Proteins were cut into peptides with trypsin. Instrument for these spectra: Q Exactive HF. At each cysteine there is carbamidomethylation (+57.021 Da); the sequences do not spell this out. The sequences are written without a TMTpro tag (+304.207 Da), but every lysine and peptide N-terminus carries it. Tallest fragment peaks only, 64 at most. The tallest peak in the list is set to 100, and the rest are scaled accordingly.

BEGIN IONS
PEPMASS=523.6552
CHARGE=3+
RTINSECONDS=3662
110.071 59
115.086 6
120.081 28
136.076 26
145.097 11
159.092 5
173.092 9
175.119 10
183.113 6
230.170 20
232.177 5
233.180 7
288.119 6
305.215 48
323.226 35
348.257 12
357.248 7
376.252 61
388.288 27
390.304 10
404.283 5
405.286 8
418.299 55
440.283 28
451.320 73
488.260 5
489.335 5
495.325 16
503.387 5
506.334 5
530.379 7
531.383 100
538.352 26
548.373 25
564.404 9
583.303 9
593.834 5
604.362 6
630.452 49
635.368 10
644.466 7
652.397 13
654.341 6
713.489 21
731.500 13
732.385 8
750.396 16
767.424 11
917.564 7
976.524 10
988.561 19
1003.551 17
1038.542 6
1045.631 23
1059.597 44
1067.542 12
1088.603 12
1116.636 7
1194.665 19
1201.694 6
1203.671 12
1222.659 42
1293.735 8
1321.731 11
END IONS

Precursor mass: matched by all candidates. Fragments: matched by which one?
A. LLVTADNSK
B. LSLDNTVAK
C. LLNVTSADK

The answer is A.

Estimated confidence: firm
Peak identities: 288.119 -> internal TAD | 305.215 -> intact tag | 390.304 -> a1 | 418.299 -> b1 | 451.320 -> y1 | 503.387 -> a2 | 531.383 -> b2 | 538.352 -> y2 | 630.452 -> b3 | 635.368 -> y3-17 | 652.397 -> y3 | 713.489 -> b4-18 | 731.500 -> b4 | 750.396 -> y4-17 | 767.424 -> y4 | 917.564 -> b6